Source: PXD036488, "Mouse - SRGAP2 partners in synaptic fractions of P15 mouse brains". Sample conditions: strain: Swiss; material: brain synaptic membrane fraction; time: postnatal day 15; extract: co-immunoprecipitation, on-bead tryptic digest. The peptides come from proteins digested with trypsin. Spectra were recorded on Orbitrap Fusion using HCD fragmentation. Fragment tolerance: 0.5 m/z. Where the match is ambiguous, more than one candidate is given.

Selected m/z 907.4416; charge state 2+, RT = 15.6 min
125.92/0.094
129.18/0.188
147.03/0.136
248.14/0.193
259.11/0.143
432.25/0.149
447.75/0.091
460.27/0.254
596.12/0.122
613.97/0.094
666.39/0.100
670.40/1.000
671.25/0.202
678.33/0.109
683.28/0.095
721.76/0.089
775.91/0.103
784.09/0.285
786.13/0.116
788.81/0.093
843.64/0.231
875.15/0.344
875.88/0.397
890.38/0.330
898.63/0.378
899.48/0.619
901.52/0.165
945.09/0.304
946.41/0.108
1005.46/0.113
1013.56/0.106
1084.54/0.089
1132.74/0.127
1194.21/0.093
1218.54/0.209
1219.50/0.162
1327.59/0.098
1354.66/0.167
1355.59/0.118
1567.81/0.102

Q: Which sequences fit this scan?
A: SNGLSHSWSERIPDTK [99%]

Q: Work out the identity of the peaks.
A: 147.03 [y1]; 248.14 [y2]; 460.27 [y4]; 945.09 [y8]; 1218.54 [y10]; 678.33 [y11^2]; 721.76 [y12^2]; 259.11 [b3]; 596.12 [b6]; 683.28 [b7]; 1354.66 [b12]; 784.09 [b14^2]; 129.18 [y1-18]; 666.39 [b7-17]; 898.63 [prec-18^2]; 1219.50 [y10 M+1]

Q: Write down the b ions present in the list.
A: b3, b6, b7, b12 and b14.

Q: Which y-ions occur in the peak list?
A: y1, y2, y4, y8, y10, y11 and y12.

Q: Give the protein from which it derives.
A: Disintegrin and metalloproteinase domain-containing protein 22 (Adam22, Q9R1V6), residues 802 to 817.

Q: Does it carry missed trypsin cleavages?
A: 1 missed: after R11.